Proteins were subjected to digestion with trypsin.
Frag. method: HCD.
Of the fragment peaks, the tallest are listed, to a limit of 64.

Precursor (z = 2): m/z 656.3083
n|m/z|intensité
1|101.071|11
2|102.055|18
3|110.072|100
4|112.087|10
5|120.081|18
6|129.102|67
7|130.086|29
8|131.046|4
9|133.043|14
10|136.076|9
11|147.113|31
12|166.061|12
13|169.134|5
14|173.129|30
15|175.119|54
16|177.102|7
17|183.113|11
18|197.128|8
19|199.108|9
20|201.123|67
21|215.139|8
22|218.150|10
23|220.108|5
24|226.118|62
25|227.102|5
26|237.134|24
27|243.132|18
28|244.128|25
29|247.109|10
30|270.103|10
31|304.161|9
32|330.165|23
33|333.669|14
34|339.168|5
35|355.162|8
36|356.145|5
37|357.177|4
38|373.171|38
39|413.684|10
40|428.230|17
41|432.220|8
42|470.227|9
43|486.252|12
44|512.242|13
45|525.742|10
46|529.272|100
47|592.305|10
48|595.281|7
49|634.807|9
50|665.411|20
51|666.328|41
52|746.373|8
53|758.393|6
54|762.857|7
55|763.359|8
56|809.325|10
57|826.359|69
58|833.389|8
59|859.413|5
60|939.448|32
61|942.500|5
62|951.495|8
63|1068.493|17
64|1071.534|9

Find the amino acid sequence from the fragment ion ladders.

Neutral precursor mass: 1310.602 Da, from m/z 656.3083 at charge 2+.

y series, reading in from the C-terminus, initial value water plus a proton (19.018):
y1 175.119: +156.101 = R
y2 304.161: +129.042 = E
y3 432.220: +128.059 = Q
y4 529.272: +97.052 = P
y5 666.328: +137.056 = H
y6 826.359: +160.031 = C(+57.02)
y7 939.448: +113.089 = L/I
y8 1068.493: +129.045 = E
Remaining mass between the last y ion and MH+: 243.12 = possibly D + K, or G + W, or R + S (order not shown)

Starting from a proton (1.007), the b series reads from the N-terminus:
b1 131.046: +130.039 = S with the terminal +43.01
b2 244.128: +113.082 = L/I
b3 373.171: +129.043 = E
b4 486.252: +113.081 = L/I

The peptide comes out as (carb)-SLEIC(cam)HPQER, calculated mass 1310.604 Da. The masses do not tell L from I, so that choice is not read from the ladders.

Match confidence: very strong, 99%
Fragment ions: 529.272: y4+ | 110.072: imm(H) | 826.359: y6+ | 226.118: b2-H2O+ | 175.119: y1+ | 666.328: y5+ | 373.171: b3+ | 939.448: y7+ | 244.128: b2+ | 102.055: imm(E) | 243.132: int LE | 1068.493: y8+ | 333.669: y5++ | 133.043: imm(C(cam)) | 512.242: y4-NH3+ | 486.252: b4+ | 101.071: imm(Q) | 525.742: y8-H2O++ | 413.684: y6++ | 112.087: imm(R-NH3) | 304.161: y2+ | 470.227: y7++ | 432.220: y3+ | 355.162: b3-H2O+ | 215.139: int LE-CO | 131.046: b1+